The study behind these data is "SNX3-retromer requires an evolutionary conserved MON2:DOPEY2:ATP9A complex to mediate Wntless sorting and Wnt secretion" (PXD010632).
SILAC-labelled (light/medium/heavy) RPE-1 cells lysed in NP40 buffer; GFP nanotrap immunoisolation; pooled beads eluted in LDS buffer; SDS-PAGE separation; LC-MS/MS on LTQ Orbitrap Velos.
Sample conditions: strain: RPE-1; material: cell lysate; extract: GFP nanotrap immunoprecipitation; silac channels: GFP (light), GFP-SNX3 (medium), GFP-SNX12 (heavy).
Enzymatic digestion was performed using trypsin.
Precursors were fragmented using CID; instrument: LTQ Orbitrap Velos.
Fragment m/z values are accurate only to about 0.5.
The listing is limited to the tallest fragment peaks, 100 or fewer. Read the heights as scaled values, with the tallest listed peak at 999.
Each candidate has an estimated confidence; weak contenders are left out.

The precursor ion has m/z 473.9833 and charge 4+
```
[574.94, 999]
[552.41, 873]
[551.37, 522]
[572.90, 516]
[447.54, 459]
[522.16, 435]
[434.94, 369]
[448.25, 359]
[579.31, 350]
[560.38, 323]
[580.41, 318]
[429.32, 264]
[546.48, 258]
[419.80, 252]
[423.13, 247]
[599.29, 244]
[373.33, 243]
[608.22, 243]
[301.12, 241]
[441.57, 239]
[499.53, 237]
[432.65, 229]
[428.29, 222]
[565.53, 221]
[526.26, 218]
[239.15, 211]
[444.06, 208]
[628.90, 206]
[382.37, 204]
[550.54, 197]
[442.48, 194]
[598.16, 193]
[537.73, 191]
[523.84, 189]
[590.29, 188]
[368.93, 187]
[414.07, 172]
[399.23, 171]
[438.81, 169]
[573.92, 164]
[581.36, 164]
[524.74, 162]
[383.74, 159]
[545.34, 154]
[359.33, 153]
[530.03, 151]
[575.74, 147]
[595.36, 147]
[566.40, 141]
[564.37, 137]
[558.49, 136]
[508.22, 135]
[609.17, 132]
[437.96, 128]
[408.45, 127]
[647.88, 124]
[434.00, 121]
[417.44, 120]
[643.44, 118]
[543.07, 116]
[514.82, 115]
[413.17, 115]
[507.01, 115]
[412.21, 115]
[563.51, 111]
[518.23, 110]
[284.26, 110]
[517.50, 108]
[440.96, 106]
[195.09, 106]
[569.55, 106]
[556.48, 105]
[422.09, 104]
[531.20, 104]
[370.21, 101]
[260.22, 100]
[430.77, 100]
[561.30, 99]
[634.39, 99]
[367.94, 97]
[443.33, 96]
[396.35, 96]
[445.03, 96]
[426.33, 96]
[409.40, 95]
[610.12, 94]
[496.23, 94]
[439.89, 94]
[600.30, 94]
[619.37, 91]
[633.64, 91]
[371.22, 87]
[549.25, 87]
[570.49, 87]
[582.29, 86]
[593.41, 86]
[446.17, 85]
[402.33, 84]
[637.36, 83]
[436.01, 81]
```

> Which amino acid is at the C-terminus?
The residue is arginine (R).

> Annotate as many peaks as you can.
- y3 +TLR[Label:13C(6)15N(4)], 399.23
- y5 +EA, 599.29
- y10++, 574.94
- y14+++, 552.41
- b2 +TH, 239.15
- b3 +M, 370.21
- b5 +TH, 608.22
- b9++, 522.16
- b10++ +D, 579.31
- y5 13C, 600.30

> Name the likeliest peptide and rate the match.
* THMTHHPISDHEATLR[Label:13C(6)15N(4)] (confidence 99%)

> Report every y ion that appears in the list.
y3, y5, y10 and y14.

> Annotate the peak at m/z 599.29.
The peak at m/z 599.29 is the ion y5, which here means the last 5 residues (EATLR), charge 1+.

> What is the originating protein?
HLA class I histocompatibility antigen, A alpha chain (HLA-A, P04439), residues 211 to 226 (other genes whose proteins hold it: 1).